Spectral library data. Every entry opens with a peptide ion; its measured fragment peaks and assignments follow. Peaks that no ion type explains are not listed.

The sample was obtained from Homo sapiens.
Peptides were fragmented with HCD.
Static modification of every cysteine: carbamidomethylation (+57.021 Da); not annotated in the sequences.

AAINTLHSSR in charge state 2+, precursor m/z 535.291
(927.497, 18) <y8>
(910.471, 6) <y8-NH3>
(814.416, 100) <y7>
(797.397, 20) <y7-NH3>
(796.408, 11) <y7-H2O>
(700.374, 51) <y6>
(682.368, 5) <y6-H2O>
(599.325, 38) <y5>
(566.327, 2) <b6-H2O>
(526.779, 8) <prec-NH3++>
(526.285, 6) <prec-H2O++>
(499.771, 11) <y9++>
(491.256, 7) <y9-NH3++>
(490.767, 2) <y9-H2O++>
(486.241, 59) <y4>
(471.257, 7) <b5>
(468.229, 2) <y4-H2O>
(464.255, 29) <y8++>
(455.743, 9) <y8-NH3++>
(455.247, 6) <y8-H2O++>
(454.230, 2) <b5-NH3>
(453.243, 5) <b5-H2O>
(407.712, 21) <y7++>
(399.200, 6) <y7-NH3++>
(398.708, 6) <y7-H2O++>
(350.690, 6) <y6++>
(349.183, 24) <y3>
(341.686, 2) <y6-H2O++>
(329.183, 6) <internal INT>
(311.173, 3) <internal INT-H2O>
(299.171, 2) <internal AIN>
(262.150, 6) <y2>
(256.165, 10) <b3>
(228.134, 10) <internal IN>
(216.098, 6) <internal NT>
(185.128, 2) <internal AI>
(175.119, 6) <y1>
(157.134, 4) <internal AI-CO>
(143.082, 10) <b2>
(115.087, 12) <a2>
(110.071, 3) <Imm-H>
Chance of being right: 99%

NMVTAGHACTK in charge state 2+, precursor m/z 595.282
(944.473, 39) <y9>
(845.398, 89) <y8>
(744.347, 31) <y7>
(673.310, 32) <y6>
(616.289, 9) <y5>
(479.235, 17) <y4>
(472.731, 9) <y9++>
(408.195, 24) <y3>
(345.160, 49) <b3>
(337.160, 9) <y6++>
(300.136, 25) <y5-NH3++>
(246.092, 82) <b2>
(218.097, 66) <a2>
(147.114, 48) <y1>
(133.044, 90) <Imm-C(cam)>
(130.087, 31) <y1-NH3>
(129.103, 100) <y1-H2O>
(110.072, 43) <Imm-H>
Chance of being right: 99%

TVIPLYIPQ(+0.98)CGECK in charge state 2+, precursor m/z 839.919
(1365.631, 18) <y11>
(1268.570, 6) <y10>
(1155.485, 18) <y9>
(992.423, 18) <y8>
(879.337, 100) <y7>
(739.859, 5) <y12++>
(683.314, 17) <y11++>
(653.242, 11) <y5>
(573.200, 5) <internal PQ(+0.98)CGE>
(493.209, 3) <y4>
(487.295, 17) <internal IPLY>
(440.172, 4) <y7++>
(374.210, 50) <internal PLY>
(314.209, 6) <b3>
(307.144, 6) <y2>
(277.155, 13) <internal LY>
(249.161, 28) <internal LY-CO>
(213.161, 5) <internal VI>
(211.145, 39) <internal IP>
(201.125, 69) <b2>
(187.072, 3) <internal GE>
(185.166, 14) <internal VI-CO>
(183.150, 34) <internal IP-CO>
(173.129, 40) <a2>
(147.114, 12) <y1>
(136.077, 27) <Imm-Y>
(133.044, 6) <Imm-C(cam)>
(130.087, 6) <y1-NH3>
(129.103, 12) <y1-H2O>
(102.056, 5) <Imm-E>
Chance of being right: 99%

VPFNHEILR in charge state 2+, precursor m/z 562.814
(928.501, 31) <y7>
(911.469, 3) <y7-NH3>
(781.432, 37) <y6>
(764.408, 6) <y6-NH3>
(667.389, 23) <y5>
(554.302, 9) <prec-NH3++>
(553.815, 3) <prec-H2O++>
(530.331, 12) <y4>
(513.281, 100) <y8++>
(504.769, 11) <y8-NH3++>
(504.276, 3) <y8-H2O++>
(464.752, 14) <y7++>
(456.242, 6) <y7-NH3++>
(401.286, 7) <y3>
(391.221, 8) <y6++>
(359.172, 8) <internal PFN>
(334.199, 5) <y5++>
(326.186, 2) <b3-H2O>
(271.176, 2) <y2-NH3>
(245.129, 7) <internal PF>
(217.134, 14) <internal PF-CO>
(197.129, 8) <b2>
(175.119, 18) <y1>
(169.134, 10) <a2>
(120.081, 12) <Imm-F>
(110.071, 9) <Imm-H>
Chance of being right: 99%

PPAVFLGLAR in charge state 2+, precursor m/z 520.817
(943.574, 100) <y9>
(846.518, 77) <y8>
(775.481, 64) <y7>
(676.414, 96) <y6>
(529.345, 39) <y5>
(472.289, 43) <y9++>
(416.263, 37) <y4>
(365.219, 7) <b4>
(337.222, 8) <a4>
(268.165, 20) <internal PAV>
(266.150, 7) <b3>
(195.114, 7) <b2>
(175.119, 44) <y1>
(169.097, 52) <internal PA>
(167.118, 6) <a2>
(141.102, 23) <internal PA-CO>
(120.080, 5) <Imm-F>
Chance of being right: 99%